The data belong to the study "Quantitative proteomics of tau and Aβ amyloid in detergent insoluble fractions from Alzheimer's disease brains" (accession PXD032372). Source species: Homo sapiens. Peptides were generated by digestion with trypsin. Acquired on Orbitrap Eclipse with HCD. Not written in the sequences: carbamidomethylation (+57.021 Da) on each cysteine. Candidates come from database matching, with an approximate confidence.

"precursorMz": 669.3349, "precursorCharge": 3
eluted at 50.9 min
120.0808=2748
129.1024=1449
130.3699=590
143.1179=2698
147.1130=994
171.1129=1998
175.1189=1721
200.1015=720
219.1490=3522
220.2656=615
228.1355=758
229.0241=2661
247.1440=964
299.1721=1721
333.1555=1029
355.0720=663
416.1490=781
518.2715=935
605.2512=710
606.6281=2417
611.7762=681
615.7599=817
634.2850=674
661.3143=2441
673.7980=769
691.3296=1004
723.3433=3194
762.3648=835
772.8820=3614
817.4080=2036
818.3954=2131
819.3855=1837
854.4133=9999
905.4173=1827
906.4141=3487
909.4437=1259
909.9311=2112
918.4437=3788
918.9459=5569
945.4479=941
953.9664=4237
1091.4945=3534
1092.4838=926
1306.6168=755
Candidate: VAQYVVREEDGVEEVER [99%]
Monoisotopic mass: 2004.9752 Da
Explained intensity: 55%
Cleavages seen: 8 of 16
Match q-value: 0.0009
Source protein: Chromodomain-helicase-DNA-binding protein 5 (CHD5, Q8TDI0)
Residues: 1290-1306
Identified fragments: a2 143.1179 | b2 171.1129 | y1 175.1189 | internal AQ 200.1015 | b3 299.1721 | y5 661.3143 | y12^2 723.3433 | y13^2 772.8820 | y7 817.4080 | y14^2 854.4133 | y15-H2O^2 909.4437 | y15-NH3^2 909.9311 | y15^2 918.4437 | y15^2 isotope 918.9459 | y16-NH3^2 945.4479 | y16^2 953.9664